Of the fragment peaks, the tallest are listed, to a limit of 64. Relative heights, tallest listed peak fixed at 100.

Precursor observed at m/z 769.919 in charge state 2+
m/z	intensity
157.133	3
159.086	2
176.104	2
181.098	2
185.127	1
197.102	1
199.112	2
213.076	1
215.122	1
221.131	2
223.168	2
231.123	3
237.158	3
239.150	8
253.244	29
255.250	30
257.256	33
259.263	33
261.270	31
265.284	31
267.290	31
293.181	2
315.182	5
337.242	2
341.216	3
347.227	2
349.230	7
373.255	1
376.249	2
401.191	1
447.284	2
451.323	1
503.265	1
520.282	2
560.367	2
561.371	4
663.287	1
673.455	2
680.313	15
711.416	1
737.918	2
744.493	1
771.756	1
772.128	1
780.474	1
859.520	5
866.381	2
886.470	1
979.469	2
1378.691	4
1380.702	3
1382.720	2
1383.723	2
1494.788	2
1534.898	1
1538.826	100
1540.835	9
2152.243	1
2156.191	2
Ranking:
- (+304.21)-AAIIADC(+57.02)PTFR - 90%
Modified residues: a TMTpro tag on the N-terminus and carbamidomethylation on C7 | Formula: C62[13C]7H112N16[15N]2O19S | Calculated mass: 1537.8247 Da | Backbone bonds with an ion: 7 of 10 | From protein: Eukaryotic translation initiation factor 4 gamma, 3 (Eif4g3, A0A8C2N0C6) | Location: 1563-1573 | Taxon: Cricetulus griseus
Matched peaks: 376.249 = b1, 447.284 = b2, 503.265 = y4-NH3, 520.282 = y4, 560.367 = b3, 663.287 = y5-NH3, 673.455 = b4, 680.313 = y5, 744.493 = b5, 859.520 = b6, 866.381 = y7, 979.469 = y8, 1538.826 = precursor

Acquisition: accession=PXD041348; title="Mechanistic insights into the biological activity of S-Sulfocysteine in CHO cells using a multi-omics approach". The sample material stems from Cricetulus griseus. The sample: run type: fraction series; strain: CHO-K1 GS; material: cells; extract: tryptic peptides, high pH reversed-phase fraction; fraction: fraction 3. Protease for the digest: trypsin. For these measurements the instrument was timsTOF Pro.